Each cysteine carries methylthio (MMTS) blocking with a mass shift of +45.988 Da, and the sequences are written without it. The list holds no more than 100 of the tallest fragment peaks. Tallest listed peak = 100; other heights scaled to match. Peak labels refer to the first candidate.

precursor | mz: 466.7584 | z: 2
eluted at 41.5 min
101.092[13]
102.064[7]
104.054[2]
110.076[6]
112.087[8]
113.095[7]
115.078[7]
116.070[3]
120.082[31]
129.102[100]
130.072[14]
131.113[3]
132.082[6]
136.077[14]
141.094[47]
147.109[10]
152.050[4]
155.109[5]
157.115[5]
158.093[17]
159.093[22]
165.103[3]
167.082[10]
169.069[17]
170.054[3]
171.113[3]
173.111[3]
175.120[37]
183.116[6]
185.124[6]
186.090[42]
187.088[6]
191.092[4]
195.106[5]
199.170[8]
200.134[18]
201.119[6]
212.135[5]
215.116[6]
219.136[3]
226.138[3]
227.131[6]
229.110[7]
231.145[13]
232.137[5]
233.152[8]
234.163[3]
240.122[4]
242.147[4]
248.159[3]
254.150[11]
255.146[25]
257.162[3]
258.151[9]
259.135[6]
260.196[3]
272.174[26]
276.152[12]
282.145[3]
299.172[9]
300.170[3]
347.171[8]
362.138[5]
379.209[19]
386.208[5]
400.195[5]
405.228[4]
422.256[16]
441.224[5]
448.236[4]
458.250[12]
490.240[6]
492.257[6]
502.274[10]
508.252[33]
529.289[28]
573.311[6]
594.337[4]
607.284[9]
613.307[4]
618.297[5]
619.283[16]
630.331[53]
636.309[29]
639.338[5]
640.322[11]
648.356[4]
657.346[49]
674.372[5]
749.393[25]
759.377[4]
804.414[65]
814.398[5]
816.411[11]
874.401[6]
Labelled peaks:
  175.120 y1+ +R
  272.174 y2+ +P
  458.250 y3+ +W
  529.289 y4+ +A
  657.346 y5+ +Q
  804.414 y6+ +F
  158.093 y1-NH3+
  255.146 y2-NH3+
  441.224 y3-NH3+
  640.322 y5-NH3+
  347.171 FQA internal
  112.087 imm R-NH3
  120.082 imm F
  159.093 imm W
Best hit: KFQAWPR (confident)
Modifications: none; Monoisotopic mass: 931.5028 Da; Mass error: -0.6 ppm; Explained intensity: 29%; Bond coverage: 6 of 6; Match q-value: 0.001

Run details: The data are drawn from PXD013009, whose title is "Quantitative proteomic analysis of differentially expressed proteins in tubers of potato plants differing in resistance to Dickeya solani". The sample was prepared from Solanum tuberosum. Conditions of this sample: material: tuber tissue. Protease used: trypsin. Mass spectrometer: Q Exactive.